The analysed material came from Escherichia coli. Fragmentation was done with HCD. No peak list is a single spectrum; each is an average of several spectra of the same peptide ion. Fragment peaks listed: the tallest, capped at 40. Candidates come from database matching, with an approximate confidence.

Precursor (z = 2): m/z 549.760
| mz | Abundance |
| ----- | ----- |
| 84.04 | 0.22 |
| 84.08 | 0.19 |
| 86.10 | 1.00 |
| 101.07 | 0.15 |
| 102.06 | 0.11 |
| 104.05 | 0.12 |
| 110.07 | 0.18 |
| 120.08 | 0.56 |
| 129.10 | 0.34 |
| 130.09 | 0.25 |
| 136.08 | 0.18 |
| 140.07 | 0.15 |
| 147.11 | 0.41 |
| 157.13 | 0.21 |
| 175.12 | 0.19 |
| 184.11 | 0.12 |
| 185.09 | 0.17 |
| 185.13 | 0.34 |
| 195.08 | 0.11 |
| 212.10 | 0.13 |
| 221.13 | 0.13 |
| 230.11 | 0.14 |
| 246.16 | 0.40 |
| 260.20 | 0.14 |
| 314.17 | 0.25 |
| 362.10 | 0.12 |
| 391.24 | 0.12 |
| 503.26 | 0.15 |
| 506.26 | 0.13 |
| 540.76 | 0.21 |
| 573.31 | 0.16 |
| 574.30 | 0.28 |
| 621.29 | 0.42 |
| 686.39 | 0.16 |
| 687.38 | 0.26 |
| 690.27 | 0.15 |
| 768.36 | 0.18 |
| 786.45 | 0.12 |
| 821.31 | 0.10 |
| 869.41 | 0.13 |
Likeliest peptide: QTTFN[Deamidated]DMIK
Confidence in the match: 0.99
Modified residues: deamidation on N5; Chemical formula: C47H75N11O17S; Intensity explained: 59%; Bonds covered: 7 of 8; Species: Escherichia coli
Identified fragments:
84.04	immonium Q-NH3
84.08	immonium K-NH3
86.10	immonium L/I
101.07	a1
104.05	immonium M
120.08	immonium F
129.10	y1-H2O
130.09	y1-NH3
147.11	y1
212.10	b2-H2O
230.11	b2
260.20	y2
362.10	internal-N[Deamidated]DM
391.24	y3
506.26	y4
540.76	parent-H2O²⁺
621.29	y5
690.27	b6-H2O
768.36	y6
821.31	b7-H2O
869.41	y7